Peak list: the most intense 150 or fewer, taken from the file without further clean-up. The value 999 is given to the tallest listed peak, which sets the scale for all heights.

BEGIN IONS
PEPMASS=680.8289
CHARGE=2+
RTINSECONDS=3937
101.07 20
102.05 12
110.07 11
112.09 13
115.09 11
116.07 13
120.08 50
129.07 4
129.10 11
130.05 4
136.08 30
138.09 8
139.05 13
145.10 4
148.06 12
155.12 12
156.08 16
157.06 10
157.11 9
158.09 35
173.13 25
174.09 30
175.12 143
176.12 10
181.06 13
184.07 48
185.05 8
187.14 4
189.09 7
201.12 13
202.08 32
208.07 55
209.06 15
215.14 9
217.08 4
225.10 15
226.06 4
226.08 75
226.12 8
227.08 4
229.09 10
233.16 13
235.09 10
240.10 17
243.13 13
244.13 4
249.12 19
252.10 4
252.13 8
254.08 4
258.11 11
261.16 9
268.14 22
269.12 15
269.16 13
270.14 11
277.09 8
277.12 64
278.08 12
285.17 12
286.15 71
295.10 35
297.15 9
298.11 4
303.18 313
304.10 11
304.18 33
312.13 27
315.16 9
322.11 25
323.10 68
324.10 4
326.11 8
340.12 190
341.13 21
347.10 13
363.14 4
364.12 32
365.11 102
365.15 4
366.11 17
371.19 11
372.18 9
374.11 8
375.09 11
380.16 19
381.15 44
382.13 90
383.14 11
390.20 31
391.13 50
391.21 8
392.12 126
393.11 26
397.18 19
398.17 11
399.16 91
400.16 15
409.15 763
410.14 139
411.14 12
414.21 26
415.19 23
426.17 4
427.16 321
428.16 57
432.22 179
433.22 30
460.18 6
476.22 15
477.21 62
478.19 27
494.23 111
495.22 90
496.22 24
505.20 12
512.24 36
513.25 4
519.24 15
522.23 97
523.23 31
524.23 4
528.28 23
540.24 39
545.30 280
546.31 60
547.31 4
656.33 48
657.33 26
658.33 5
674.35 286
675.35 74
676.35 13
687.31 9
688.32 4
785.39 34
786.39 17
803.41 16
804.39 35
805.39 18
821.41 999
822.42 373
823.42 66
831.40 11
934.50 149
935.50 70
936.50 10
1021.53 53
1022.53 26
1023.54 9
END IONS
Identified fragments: 175.12 y1; 303.18 y2; 432.22 y3; 545.30 y4; 674.35 y5; 821.41 y6; 934.50 y7; 1021.53 y8; 226.08 b2; 340.12 b3; 427.16 b4; 540.24 b5; 687.31 b6; 157.11 y1-H2O; 158.09 y1-NH3; 285.17 y2-H2O; 286.15 y2-NH3; 414.21 y3-H2O; 415.19 y3-NH3; 528.28 y4-NH3; 656.33 y5-H2O; 803.41 y6-H2O; 804.39 y6-NH3; 208.07 b2-H2O; 209.06 b2-NH3; 322.11 b3-H2O; 323.10 b3-NH3; 409.15 b4-H2O; 522.23 b5-H2O; 312.13 a3; 399.16 a4; 512.24 a5; 173.13 int. SI-CO; 174.09 int. NS-CO; 184.07 int. NS-H2O; 201.12 int. SI; 202.08 int. NS; 215.14 int. EL-CO; 229.09 int. NN; 233.16 int. IF-CO; 240.10 int. EQ-H2O; 243.13 int. EL; 249.12 int. FE-CO; 258.11 int. EQ; 261.16 int. IF; 277.12 int. FE; 297.15 int. NSI-H2O; 315.16 int. NSI; 371.19 int. LEQ; 390.20 int. IFE; 519.24 int. FELE; 101.07 Imm-Q; 102.05 Imm-E; 112.09 Imm-R-NH3; 120.08 Imm-F; 176.12 y1 13C; 227.08 b2 13C; 304.18 y2 13C; 324.10 b3-NH3 13C; 341.13 b3 13C; 391.21 int. IFE 13C; 400.16 a4 13C; 428.16 b4 13C; 433.22 y3 13C; 513.25 a5 13C; 523.23 b5-H2O 13C; 546.31 y4 13C; 547.31 y4 13C2; 675.35 y5 13C; 676.35 y5 13C2; 688.32 b6 13C; 805.39 y6-NH3 13C; 822.42 y6 13C; 823.42 y6 13C2; 935.50 y7 13C; 936.50 y7 13C2; 1022.53 y8 13C; 1023.54 y8 13C2
Match: (pyro)-QNNSIFELEQR
Match probability: 0.99
Modifications: cyclisation to pyroglutamate on the N-terminus
Error: +1.0 ppm
Share of listed intensity explained: 79%
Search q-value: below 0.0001
Source protein: Aluminum tubes, isoform G (alt, Q960Y8)
Organism: Drosophila melanogaster
Neutral mass: 1359.643 Da
Residues the ladder does not order: Q1-N2

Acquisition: organism=Drosophila melanogaster. Enzyme used for proteolysis: trypsin. Instrument: Q Exactive; fragmentation: HCD.